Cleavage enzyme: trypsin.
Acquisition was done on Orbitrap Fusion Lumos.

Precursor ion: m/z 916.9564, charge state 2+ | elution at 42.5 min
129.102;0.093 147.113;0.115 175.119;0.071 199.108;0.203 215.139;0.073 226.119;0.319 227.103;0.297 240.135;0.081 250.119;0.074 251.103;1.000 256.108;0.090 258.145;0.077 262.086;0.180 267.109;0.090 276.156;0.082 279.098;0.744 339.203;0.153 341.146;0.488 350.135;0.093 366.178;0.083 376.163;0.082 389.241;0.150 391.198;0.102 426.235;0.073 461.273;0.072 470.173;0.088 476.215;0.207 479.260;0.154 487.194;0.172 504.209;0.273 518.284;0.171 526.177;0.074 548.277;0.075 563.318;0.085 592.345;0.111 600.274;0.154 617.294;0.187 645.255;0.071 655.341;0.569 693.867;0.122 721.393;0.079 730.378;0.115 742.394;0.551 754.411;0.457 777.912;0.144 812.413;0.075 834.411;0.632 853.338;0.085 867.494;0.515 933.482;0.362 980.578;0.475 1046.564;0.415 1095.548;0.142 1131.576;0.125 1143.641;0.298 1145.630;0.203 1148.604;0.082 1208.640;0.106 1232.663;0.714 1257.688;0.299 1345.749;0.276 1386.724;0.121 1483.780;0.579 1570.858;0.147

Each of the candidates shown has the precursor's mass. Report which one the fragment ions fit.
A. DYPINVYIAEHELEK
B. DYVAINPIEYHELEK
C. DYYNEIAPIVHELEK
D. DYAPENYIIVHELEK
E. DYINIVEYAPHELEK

Choose D, DYAPENYIIVHELEK.

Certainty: almost certain
Fragment annotation:
a2 251.103
b2 279.098
y12 1483.780
y5 655.341
y12^2 742.394
y7 867.494
PEN internal 341.146
y8 980.578
y6 754.411
y10 1257.688
y9 1143.641
PE internal 227.103
PENY internal 504.209
PE-CO internal 199.108
PENYI internal 617.294
y4 518.284
IVHE internal 479.260
y3 389.241
y13^2 777.912
y11^2 693.867
y11 1386.724
y1 147.113
PENYII internal 730.378
NYI internal 391.198
y1-H2O 129.102
b3 350.135
HE internal 267.109
y9-H2O^2 563.318
b7 853.338
VHE internal 366.178
y2 276.156
y2-H2O 258.145